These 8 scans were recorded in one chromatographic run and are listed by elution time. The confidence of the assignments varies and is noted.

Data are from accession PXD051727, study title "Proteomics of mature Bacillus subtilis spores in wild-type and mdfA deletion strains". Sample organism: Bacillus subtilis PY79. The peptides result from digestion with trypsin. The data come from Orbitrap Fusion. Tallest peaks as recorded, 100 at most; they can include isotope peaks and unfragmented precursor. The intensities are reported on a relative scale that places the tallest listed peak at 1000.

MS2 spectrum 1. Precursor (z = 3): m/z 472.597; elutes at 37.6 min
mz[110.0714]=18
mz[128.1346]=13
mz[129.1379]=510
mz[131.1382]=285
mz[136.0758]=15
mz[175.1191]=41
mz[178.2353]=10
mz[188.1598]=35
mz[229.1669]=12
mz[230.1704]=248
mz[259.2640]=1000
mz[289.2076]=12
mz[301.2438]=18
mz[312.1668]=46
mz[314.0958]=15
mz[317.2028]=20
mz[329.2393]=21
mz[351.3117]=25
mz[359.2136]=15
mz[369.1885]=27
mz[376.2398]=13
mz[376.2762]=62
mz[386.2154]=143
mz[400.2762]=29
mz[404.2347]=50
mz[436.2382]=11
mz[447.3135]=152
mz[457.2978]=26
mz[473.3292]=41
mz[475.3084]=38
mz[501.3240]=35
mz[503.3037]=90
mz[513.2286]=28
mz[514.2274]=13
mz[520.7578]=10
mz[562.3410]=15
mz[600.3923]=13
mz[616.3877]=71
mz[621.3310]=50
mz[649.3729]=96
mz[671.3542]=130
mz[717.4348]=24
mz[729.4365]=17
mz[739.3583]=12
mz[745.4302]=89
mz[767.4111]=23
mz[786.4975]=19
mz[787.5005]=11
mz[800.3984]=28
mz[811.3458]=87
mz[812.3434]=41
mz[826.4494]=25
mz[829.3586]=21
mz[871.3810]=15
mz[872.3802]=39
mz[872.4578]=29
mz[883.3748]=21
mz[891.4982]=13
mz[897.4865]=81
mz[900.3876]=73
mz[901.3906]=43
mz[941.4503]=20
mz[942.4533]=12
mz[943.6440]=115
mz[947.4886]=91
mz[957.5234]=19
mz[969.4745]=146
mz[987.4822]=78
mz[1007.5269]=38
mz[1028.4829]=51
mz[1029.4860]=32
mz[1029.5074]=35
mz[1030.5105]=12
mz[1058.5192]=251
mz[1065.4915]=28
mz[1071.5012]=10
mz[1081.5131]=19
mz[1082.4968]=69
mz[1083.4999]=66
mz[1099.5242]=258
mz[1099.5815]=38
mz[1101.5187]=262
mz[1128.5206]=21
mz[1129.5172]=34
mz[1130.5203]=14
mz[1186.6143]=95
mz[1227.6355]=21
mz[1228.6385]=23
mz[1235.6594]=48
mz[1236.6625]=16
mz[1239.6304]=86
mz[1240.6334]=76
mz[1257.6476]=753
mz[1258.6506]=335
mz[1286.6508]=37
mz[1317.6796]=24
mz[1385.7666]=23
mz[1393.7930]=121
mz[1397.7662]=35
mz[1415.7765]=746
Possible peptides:
  [TMT6plex]-SSVLESDAK[TMT6plex] with a sodium ion in place of a proton (+21.982 Da) (unlocalised): 40%
Annotated peaks:
376.2762  y1
447.3135  y2
671.3542  y4
800.3984  y5
1099.5815  y8
317.2028  b1
404.2347  b2
503.3037  b3
616.3877  b4
745.4302  b5
969.4745  b7
289.2076  a1
376.2398  a2
475.3084  a3
717.4348  a5
1415.7765  precursor
230.1704  tag ion
128.1346  reporter
129.1379  reporter
131.1382  reporter

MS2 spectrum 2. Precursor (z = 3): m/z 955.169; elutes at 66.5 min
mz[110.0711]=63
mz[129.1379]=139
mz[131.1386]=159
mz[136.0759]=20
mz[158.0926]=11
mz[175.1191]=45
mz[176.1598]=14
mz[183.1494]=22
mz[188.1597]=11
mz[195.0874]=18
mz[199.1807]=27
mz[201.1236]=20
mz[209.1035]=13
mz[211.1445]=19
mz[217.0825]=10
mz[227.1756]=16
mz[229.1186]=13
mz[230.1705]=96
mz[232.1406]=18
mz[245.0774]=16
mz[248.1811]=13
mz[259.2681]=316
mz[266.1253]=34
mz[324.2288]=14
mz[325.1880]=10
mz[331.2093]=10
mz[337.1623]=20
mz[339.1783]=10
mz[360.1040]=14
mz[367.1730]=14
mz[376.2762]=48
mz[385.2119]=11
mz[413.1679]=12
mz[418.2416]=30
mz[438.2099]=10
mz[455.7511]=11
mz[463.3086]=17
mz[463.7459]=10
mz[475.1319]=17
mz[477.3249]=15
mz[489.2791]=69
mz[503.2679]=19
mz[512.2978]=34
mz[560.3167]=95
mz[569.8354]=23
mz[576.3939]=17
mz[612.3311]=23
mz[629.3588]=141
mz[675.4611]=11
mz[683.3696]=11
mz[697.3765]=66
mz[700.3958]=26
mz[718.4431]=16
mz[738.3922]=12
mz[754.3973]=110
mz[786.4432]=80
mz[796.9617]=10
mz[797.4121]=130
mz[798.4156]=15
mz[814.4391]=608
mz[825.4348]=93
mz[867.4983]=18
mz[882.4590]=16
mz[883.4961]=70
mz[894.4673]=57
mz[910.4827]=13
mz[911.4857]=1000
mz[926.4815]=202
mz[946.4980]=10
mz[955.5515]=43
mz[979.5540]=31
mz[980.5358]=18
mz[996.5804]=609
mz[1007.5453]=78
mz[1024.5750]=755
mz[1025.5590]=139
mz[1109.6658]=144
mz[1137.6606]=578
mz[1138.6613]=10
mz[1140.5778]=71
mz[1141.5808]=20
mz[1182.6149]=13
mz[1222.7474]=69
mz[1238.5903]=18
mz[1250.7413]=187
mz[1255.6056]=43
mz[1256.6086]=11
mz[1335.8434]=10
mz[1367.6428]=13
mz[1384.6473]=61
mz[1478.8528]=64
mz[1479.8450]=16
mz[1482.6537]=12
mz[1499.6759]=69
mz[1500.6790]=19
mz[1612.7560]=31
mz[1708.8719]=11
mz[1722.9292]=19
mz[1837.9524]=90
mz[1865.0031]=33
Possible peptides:
  [TMT6plex]-ARGDANPILLIDEDDVTAGHAASVGR via the M+1 peak: 99%
Modified residues: a TMT 6/10/11-plex tag on the N-terminus | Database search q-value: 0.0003 | Species: Bacillus subtilis
Annotated peaks:
175.1191  y1
232.1406  y2
331.2093  y3
418.2416  y4
489.2791  y5
560.3167  y6
697.3765  y7
754.3973  y8
825.4348  y9
926.4815  y10
463.7459  y10++
1025.5590  y11
1140.5778  y12
1255.6056  y13
1384.6473  y14
1499.6759  y15
1612.7560  y16
629.3588  b4
700.3958  b5
814.4391  b6
911.4857  b7
1024.5750  b8
1137.6606  b9
1250.7413  b10
1478.8528  b12
1722.9292  b14
1837.9524  b15
158.0926  y1-NH3
1482.6537  y15-NH3
612.3311  b4-NH3
683.3696  b5-NH3
797.4121  b6-NH3
894.4673  b7-NH3
1007.5453  b8-NH3
910.4827  b15-H2O++
786.4432  a6
883.4961  a7
996.5804  a8
1109.6658  a9
1222.7474  a10
183.1494  internal PI-CO
195.0874  internal GH
199.1807  internal IL-CO
201.1236  internal VT
209.1035  internal HA
211.1445  internal PI
217.0825  internal DE-CO
227.1756  internal IL
229.1186  internal ID
245.0774  internal DE
266.1253  internal AGH
324.2288  internal PIL
325.1880  internal NPI
337.1623  internal AGHA
360.1040  internal DED
367.1730  internal TAGH
475.1319  internal DEDD
110.0711  H immonium
230.1705  tag ion
129.1379  reporter
131.1386  reporter
798.4156  b6-NH3 M+1
1138.6613  b9 M+1
1141.5808  y12 M+1
1256.6086  y13 M+1
1479.8450  b12 M+1
1500.6790  y15 M+1

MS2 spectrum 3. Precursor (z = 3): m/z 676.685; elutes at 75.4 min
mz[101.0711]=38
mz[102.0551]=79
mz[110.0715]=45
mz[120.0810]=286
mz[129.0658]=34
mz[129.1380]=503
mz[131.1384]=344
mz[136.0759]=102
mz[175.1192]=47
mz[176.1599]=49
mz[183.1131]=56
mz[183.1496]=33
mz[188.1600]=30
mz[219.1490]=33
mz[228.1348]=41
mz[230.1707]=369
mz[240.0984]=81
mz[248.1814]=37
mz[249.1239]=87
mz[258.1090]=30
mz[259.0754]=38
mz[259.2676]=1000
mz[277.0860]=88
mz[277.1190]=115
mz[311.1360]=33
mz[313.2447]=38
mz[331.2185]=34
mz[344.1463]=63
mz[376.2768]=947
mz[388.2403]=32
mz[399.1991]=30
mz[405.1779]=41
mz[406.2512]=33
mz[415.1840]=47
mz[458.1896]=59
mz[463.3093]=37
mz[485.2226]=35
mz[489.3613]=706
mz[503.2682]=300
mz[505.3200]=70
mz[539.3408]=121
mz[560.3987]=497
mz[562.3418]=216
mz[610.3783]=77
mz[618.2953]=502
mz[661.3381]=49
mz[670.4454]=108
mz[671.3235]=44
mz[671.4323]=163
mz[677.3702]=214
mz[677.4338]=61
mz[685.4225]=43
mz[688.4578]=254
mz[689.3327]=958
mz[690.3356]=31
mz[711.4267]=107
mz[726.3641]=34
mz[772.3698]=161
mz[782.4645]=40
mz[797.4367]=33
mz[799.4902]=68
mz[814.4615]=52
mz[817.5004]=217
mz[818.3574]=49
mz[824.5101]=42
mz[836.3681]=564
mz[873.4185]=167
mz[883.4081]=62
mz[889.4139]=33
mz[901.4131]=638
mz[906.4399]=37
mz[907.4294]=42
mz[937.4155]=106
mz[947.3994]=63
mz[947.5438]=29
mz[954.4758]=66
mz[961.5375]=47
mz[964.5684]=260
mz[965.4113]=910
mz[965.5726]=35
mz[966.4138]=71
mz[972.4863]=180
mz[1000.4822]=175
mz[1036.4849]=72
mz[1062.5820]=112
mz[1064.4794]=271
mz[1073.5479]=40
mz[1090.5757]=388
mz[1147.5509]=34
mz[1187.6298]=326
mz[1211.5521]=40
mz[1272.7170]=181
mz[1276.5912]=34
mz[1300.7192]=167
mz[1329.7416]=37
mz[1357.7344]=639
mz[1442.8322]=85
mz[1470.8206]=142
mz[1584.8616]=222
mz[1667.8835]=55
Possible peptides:
  [TMT6plex]-TGN[Deamidated]DAM[Oxidation]EVFEQALK[TMT6plex]: 99%
Modified residues: a TMT 6/10/11-plex tag on the N-terminus, deamidation on N3, oxidation on M6 and a TMT 6/10/11-plex tag on K14 | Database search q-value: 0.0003 | Species: Bacillus subtilis
Annotated peaks:
376.2768  y1
489.3613  y2
560.3987  y3
688.4578  y4
817.5004  y5
964.5684  y6
331.2185  b1
388.2403  b2
503.2682  b3
618.2953  b4
689.3327  b5
836.3681  b6
965.4113  b7
1064.4794  b8
1211.5521  b9
670.4454  y4-H2O
671.4323  y4-NH3
799.4902  y5-H2O
947.5438  y6-NH3
671.3235  b5-H2O
772.3698  b6-CH4SO
818.3574  b6-H2O
901.4131  b7-CH4SO
947.3994  b7-H2O
1000.4822  b8-CH4SO
1147.5509  b9-CH4SO
1276.5912  b10-CH4SO
661.3381  a5
937.4155  a7
1036.4849  a8
240.0984  internal EQ-H2O
249.1239  internal FE-CO
258.1090  internal EQ
259.0754  internal M[Oxidation]E-H2O
277.0860  internal M[Oxidation]E
277.1190  internal FE
405.1779  internal FEQ
101.0711  Q immonium
102.0551  E immonium
120.0810  F immonium
230.1707  tag ion
129.1380  reporter
131.1384  reporter
690.3356  b5 M+1
965.5726  y6 M+1
966.4138  b7 M+1

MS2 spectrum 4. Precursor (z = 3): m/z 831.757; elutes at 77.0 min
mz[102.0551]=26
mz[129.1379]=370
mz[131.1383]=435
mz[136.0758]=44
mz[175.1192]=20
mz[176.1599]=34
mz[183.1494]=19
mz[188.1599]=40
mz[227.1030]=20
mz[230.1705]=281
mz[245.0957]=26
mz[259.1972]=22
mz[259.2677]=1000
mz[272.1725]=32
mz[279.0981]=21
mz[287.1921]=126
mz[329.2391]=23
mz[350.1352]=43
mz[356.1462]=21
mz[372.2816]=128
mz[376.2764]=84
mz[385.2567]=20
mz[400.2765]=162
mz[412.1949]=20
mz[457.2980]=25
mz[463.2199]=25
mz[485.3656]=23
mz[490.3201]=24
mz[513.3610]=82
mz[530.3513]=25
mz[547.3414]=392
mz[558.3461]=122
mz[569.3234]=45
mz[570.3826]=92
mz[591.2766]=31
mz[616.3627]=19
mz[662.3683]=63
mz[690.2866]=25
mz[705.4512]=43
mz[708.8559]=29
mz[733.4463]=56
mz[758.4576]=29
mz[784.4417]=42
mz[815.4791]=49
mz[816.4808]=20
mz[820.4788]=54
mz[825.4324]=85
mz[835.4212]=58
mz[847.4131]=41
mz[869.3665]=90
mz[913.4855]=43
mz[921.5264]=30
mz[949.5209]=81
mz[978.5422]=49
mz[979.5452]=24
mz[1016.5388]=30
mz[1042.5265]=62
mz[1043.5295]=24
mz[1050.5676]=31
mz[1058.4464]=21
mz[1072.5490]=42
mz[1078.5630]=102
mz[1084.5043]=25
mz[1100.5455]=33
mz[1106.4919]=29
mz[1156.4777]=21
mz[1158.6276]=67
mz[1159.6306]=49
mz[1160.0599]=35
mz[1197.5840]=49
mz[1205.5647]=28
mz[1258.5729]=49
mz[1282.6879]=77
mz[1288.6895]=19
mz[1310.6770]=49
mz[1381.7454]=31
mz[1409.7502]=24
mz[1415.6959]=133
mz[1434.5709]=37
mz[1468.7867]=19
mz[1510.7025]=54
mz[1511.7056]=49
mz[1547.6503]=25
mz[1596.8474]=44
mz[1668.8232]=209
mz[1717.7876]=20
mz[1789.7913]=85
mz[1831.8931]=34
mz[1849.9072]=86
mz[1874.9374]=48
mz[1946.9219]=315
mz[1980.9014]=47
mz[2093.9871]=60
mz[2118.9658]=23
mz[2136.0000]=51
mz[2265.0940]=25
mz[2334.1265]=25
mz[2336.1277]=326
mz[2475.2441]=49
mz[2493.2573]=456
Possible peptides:
  [TMT6plex]-VAGTPEEEVEPM[Oxidation]YGPLYLPR via the M+1 peak: 90%
Modified residues: a TMT 6/10/11-plex tag on the N-terminus and oxidation on M12 | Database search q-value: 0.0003 | Species: Bacillus subtilis
Annotated peaks:
175.1192  y1
272.1725  y2
385.2567  y3
758.4576  y6
815.4791  y7
978.5422  y8
329.2391  b1
400.2765  b2
457.2980  b3
558.3461  b4
784.4417  b6
913.4855  b7
1042.5265  b8
1158.6276  y10-CH4SO
372.2816  a2
530.3513  a4
102.0551  E immonium
136.0758  Y immonium
230.1705  tag ion
129.1379  reporter
131.1383  reporter
816.4808  y7 M+1
979.5452  y8 M+1
1043.5295  b8 M+1
1159.6306  y10-CH4SO M+1

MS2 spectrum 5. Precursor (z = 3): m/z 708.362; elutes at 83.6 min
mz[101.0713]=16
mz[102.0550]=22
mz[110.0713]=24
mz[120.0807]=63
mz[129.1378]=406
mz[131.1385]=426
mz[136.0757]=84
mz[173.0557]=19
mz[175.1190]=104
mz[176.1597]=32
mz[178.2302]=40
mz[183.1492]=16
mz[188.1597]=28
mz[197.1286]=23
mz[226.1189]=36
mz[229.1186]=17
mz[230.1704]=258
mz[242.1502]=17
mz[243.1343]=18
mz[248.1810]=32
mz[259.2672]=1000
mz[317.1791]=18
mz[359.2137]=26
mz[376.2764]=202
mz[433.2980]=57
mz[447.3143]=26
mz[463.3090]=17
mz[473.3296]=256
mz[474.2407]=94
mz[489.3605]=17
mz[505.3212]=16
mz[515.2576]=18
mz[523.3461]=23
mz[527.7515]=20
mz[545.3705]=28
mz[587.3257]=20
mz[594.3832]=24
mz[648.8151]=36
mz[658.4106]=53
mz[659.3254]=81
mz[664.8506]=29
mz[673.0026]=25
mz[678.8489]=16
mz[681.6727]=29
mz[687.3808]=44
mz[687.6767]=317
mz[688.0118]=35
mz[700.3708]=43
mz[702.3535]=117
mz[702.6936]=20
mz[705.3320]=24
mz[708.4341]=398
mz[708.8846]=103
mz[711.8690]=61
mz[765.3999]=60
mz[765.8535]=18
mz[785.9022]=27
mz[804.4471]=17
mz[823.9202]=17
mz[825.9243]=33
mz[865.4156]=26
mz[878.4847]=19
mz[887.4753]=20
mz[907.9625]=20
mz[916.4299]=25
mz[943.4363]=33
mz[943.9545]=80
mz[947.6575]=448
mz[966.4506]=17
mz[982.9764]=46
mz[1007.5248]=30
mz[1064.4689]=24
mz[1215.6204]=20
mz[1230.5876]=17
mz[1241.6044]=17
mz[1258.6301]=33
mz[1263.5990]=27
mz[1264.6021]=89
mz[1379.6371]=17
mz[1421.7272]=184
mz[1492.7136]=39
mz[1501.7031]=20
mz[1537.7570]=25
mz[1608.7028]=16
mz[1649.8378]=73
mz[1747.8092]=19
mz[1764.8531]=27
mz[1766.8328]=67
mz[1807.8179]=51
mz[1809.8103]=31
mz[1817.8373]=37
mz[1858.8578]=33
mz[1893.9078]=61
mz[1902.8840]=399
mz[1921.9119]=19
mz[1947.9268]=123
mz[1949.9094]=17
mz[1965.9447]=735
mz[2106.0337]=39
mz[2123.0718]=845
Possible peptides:
  [TMT6plex]-EDIDYAAQTAAEAFK[TMT6plex] with a sodium ion in place of a proton (+21.982 Da); the site is not settled: 40%
Annotated peaks:
376.2764  y1
523.3461  y2
594.3832  y3
887.4753  y6
1421.7272  y11
1649.8378  y13
1764.8531  y14
359.2137  b1
474.2407  b2
587.3257  b3
702.3535  b4
865.4156  b5
1747.8092  b14
2123.0718  precursor
101.0713  Q immonium
102.0550  E immonium
120.0807  F immonium
136.0757  Y immonium
230.1704  tag ion
129.1378  reporter
131.1385  reporter

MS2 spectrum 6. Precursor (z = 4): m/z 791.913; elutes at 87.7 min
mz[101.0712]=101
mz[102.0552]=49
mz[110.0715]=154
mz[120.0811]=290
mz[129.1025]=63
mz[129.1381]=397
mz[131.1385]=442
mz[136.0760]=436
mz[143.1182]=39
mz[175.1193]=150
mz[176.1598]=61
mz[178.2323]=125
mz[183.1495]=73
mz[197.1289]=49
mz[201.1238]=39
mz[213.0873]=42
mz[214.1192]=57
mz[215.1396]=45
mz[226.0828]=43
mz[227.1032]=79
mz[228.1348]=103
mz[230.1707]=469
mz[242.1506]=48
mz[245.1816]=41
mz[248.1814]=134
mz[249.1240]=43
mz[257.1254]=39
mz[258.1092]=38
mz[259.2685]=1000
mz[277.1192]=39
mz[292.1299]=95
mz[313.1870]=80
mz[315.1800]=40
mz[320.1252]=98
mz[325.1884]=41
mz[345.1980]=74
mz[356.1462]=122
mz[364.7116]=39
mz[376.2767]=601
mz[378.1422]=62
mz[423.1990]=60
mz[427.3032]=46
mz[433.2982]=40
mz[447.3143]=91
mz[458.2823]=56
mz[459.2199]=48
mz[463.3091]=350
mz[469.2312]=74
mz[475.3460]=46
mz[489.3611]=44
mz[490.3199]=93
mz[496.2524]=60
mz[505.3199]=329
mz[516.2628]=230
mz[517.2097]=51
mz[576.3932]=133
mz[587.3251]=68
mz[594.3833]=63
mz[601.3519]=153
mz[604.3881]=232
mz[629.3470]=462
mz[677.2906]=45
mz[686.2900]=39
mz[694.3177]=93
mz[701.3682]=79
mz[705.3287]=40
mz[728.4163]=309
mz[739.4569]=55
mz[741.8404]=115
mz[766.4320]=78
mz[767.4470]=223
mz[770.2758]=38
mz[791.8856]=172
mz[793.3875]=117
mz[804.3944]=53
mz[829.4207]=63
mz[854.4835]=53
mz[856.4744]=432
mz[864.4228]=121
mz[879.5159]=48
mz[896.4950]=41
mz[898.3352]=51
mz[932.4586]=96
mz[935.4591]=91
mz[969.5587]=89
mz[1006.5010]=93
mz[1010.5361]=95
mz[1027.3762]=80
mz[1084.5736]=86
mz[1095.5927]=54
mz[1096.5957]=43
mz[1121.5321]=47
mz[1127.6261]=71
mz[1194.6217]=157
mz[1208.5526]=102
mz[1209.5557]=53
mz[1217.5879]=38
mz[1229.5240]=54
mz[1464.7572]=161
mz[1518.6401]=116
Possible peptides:
  [TMT6plex]-DGNIVQIGTPEEILM[Oxidation]NPSNEYVEK[TMT6plex] via the M+1 peak: 95%
Modified residues: a TMT 6/10/11-plex tag on the N-terminus, oxidation on M15 and a TMT 6/10/11-plex tag on K24 | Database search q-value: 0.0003 | Species: Bacillus subtilis
Annotated peaks:
376.2767  y1
505.3199  y2
604.3881  y3
767.4470  y4
896.4950  y5
1010.5361  y6
1194.6217  y8
345.1980  b1
516.2628  b3
629.3470  b4
728.4163  b5
856.4744  b6
969.5587  b7
1127.6261  b9
1464.7572  b12-H2O
601.3519  a4
356.1462  internal PEE
469.2312  internal PEEI
101.0712  Q immonium
102.0552  E immonium
136.0760  Y immonium
230.1707  tag ion
129.1381  reporter
131.1385  reporter

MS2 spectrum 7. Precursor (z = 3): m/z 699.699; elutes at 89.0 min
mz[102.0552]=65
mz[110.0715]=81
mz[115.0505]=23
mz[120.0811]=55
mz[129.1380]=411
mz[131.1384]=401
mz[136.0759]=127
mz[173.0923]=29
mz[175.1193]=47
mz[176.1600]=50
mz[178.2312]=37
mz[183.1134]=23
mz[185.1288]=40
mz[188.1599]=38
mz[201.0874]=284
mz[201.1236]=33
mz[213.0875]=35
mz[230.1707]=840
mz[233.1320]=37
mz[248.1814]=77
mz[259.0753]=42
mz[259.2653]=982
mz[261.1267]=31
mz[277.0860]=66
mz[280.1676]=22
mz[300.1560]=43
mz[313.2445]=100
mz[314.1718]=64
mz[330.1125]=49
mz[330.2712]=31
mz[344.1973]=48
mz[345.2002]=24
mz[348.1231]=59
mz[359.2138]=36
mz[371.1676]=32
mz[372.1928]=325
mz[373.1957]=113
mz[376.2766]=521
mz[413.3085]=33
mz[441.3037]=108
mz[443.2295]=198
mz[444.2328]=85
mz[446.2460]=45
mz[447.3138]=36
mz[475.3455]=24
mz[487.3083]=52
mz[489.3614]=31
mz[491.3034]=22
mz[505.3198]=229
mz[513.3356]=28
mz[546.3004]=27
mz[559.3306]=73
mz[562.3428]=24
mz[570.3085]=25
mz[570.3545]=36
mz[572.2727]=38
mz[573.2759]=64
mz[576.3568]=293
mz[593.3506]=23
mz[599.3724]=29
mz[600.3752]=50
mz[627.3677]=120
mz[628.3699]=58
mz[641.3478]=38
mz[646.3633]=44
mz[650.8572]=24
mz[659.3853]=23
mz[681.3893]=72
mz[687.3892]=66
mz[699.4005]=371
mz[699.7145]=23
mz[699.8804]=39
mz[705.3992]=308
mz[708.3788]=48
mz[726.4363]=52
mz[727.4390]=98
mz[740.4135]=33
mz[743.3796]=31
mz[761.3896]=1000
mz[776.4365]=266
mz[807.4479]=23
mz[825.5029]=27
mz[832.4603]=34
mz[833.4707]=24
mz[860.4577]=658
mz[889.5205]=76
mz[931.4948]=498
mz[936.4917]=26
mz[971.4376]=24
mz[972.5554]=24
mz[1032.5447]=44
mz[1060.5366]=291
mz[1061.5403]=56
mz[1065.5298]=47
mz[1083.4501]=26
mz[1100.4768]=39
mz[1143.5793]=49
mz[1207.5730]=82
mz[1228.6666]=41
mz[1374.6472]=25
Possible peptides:
  [TMT6plex]-ESLSDVAEM[Oxidation]LAEAEK[TMT6plex] via the M+1 peak: 99%
Modified residues: a TMT 6/10/11-plex tag on the N-terminus, oxidation on M9 and a TMT 6/10/11-plex tag on K15 | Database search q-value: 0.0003 | Species: Bacillus subtilis
Annotated peaks:
376.2766  y1
505.3198  y2
576.3568  y3
705.3992  y4
776.4365  y5
889.5205  y6
359.2138  b1
446.2460  b2
559.3306  b3
646.3633  b4
761.3896  b5
860.4577  b6
931.4948  b7
1060.5366  b8
1207.5730  b9
487.3083  y2-H2O
280.1676  y3-NH3++
687.3892  y4-H2O
344.1973  y4-H2O++
972.5554  y7-CH4SO
743.3796  b5-H2O
1143.5793  b9-CH4SO
832.4603  a6
1032.5447  a8
173.0923  internal AE-CO
183.1134  internal SL-H2O
185.1288  internal LA
201.0874  internal AE
201.1236  internal SL
233.1320  internal M[Oxidation]L-CO
259.0753  internal EM[Oxidation]-H2O
261.1267  internal M[Oxidation]L
277.0860  internal EM[Oxidation]
300.1560  internal VAE
314.1718  internal LAE
330.1125  internal AEM[Oxidation]-H2O
348.1231  internal AEM[Oxidation]
102.0552  E immonium
230.1707  tag ion
129.1380  reporter
131.1384  reporter
833.4707  a6 M+1
1061.5403  b8 M+1

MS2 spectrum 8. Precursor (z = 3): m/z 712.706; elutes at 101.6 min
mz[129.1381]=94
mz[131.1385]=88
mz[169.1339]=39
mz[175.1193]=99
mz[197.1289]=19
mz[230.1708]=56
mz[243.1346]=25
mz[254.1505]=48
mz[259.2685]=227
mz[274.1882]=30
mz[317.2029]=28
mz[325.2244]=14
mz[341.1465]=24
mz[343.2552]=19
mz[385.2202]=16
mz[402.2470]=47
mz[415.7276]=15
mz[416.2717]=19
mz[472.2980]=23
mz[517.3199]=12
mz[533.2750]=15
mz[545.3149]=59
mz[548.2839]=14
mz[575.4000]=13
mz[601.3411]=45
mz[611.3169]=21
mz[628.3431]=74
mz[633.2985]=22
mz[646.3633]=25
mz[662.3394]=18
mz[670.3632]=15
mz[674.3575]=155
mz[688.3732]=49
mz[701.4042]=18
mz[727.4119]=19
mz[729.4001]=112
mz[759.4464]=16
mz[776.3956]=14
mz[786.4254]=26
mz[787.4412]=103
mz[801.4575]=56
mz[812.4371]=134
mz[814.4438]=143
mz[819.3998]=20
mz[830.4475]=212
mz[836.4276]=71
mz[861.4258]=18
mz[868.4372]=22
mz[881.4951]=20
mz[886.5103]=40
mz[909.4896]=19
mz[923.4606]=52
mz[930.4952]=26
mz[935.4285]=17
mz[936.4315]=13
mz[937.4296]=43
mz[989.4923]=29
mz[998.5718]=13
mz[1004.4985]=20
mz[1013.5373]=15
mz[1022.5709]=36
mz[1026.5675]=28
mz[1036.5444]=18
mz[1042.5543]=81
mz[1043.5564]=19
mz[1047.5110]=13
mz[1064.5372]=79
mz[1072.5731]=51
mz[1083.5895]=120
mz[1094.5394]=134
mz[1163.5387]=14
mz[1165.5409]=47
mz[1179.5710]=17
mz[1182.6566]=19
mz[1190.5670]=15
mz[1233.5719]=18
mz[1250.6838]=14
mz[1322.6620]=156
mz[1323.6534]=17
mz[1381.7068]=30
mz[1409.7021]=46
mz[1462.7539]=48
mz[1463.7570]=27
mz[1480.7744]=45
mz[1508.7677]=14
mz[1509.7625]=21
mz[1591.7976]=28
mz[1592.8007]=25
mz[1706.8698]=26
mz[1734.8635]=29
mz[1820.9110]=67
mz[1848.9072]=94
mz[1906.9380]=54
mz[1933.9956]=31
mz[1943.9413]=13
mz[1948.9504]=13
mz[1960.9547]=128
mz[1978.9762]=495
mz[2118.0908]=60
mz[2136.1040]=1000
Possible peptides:
  [TMT6plex]-SVEELVADLDSVPENIR with a sodium ion in place of a proton (+21.982 Da); the site is not settled: 90%
Species: Bacillus subtilis
Annotated peaks:
175.1193  y1
402.2470  y3
628.3431  y5
727.4119  y6
814.4438  y7
1042.5543  y9
1179.5710  y10
1462.7539  y13
1591.7976  y14
317.2029  b1
416.2717  b2
545.3149  b3
674.3575  b4
787.4412  b5
886.5103  b6
1322.6620  b10
1409.7021  b11
1508.7677  b12
1734.8635  b14
1848.9072  b15
385.2202  y3-NH3
611.3169  y5-NH3
1233.5719  y11-NH3
517.3199  a3
646.3633  a4
759.4464  a5
1381.7068  a11
1480.7744  a12
1706.8698  a14
1820.9110  a15
2136.1040  precursor
341.1465  internal PEN
230.1708  tag ion
129.1381  reporter
131.1385  reporter
1043.5564  y9 M+1
1463.7570  y13 M+1
1509.7625  b12 M+1
1592.8007  y14 M+1